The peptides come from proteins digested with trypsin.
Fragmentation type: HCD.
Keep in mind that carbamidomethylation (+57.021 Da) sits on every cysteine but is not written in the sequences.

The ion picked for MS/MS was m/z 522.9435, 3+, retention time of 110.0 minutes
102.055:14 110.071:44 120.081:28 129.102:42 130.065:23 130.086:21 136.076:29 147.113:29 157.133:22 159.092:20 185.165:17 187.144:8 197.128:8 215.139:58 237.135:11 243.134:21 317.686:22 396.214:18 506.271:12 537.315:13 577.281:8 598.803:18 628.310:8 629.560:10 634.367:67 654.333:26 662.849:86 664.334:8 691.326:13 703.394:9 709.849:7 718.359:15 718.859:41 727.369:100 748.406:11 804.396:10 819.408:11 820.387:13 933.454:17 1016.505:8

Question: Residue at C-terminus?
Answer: K, lysine.

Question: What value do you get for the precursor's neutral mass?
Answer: 1565.809 Da, which is the difference m/z − 1.00728 multiplied by 3.

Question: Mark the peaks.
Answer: imm. E (102.055), imm. F (120.081), y1-H2O (129.102), y1-NH3 (130.086), imm. Y (136.076), y1 (147.113), imm. W (159.092), a2 (215.139), b2 (243.134), y5 2+ (317.686), y4 (537.315), y5 (634.367), y10-NH3 2+ (654.333), y10 2+ (662.849), y11-H2O 2+ (718.359), y11-NH3 2+ (718.859), y11 2+ (727.369), y6 (748.406), b6 (819.408), b7 (933.454)

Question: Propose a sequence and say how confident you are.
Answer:
- IEYRAWNPFRSK, probability 99%

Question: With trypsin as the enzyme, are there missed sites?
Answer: 2, after R4 and R10.

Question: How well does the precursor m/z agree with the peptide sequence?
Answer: Referenced to the computed m/z of 522.9440, the error is -1.0 ppm.

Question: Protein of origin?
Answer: rRNA 2'-O-methyltransferase fibrillarin (FBL, P22087), residues 132 to 143.